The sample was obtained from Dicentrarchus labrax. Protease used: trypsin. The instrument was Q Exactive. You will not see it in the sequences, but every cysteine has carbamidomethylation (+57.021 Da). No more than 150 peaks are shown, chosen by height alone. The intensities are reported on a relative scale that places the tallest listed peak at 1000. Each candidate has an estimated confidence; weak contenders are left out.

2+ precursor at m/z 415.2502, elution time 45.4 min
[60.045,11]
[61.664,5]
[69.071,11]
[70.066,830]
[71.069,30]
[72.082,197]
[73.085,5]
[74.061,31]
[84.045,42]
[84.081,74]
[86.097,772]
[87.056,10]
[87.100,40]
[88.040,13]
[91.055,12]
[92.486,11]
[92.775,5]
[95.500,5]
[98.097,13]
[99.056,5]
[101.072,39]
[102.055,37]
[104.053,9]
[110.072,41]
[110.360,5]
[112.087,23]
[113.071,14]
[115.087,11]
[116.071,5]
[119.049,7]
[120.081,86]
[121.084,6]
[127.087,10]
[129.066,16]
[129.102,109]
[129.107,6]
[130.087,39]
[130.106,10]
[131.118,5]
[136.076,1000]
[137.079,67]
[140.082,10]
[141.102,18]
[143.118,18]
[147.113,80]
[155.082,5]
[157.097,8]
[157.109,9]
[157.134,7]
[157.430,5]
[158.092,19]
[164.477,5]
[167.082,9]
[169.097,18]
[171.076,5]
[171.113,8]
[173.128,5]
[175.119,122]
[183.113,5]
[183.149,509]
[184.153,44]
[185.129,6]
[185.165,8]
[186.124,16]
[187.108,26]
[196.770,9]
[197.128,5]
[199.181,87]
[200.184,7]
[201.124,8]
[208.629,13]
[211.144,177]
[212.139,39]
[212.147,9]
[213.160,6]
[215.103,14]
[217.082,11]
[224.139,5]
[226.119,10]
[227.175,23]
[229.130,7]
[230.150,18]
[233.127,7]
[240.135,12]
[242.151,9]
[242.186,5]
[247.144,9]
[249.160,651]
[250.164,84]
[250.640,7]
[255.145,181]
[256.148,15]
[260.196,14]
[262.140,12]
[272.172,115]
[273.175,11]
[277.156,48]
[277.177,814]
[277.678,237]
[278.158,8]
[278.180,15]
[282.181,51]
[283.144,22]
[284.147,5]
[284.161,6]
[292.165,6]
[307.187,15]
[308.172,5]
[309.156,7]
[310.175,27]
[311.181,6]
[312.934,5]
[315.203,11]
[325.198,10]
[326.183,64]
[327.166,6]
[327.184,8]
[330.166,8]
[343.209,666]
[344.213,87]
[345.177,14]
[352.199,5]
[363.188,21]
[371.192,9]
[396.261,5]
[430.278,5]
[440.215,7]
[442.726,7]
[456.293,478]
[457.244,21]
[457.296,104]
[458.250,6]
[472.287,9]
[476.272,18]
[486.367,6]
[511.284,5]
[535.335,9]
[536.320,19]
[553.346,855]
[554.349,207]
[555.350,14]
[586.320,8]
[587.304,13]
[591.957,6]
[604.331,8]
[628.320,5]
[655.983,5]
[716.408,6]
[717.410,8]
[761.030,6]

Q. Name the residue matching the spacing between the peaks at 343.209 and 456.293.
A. gap=113.084; residue=leucine or isoleucine (L/I); residue mass=113.084

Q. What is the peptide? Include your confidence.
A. LYPIAPR (confidence 99%)

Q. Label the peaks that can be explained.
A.
- 175.12: y1
- 272.17: y2
- 343.21: y3
- 456.29: y4
- 553.35: y5
- 277.18: y5++
- 716.41: y6
- 277.16: b2
- 157.11: y1-H2O
- 158.09: y1-NH3
- 255.15: y2-NH3
- 325.20: y3-H2O
- 326.18: y3-NH3
- 536.32: y5-NH3
- 249.16: a2
- 141.10: AP-CO internal
- 157.13: IA-CO internal
- 169.10: AP internal
- 183.15: PI-CO internal
- 185.13: IA internal
- 211.14: PI internal
- 282.18: PIA internal
- 70.07: Imm-P
- 86.10: Imm-L/I
- 112.09: Imm-R-NH3
- 136.08: Imm-Y
- 71.07: Imm-P iso1
- 87.10: Imm-L/I iso1
- 137.08: Imm-Y iso1
- 184.15: PI-CO internal iso1
- 212.15: PI internal iso1
- 250.16: a2 iso1
- 256.15: y2-NH3 iso1
- 273.18: y2 iso1
- 277.68: y5++ iso1
- 278.16: b2 iso1
- 278.18: y5++ iso2
- 327.18: y3-NH3 iso1
- 344.21: y3 iso1
- 457.30: y4 iso1
- 554.35: y5 iso1
- 555.35: y5 iso2

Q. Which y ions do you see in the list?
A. y1, y2, y3, y4, y5 and y6.

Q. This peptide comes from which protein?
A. unspecific monooxygenase (LOC127355582, A0A8C4H5X9), residues 379 to 385 (not unique: other genes encoding it, 1).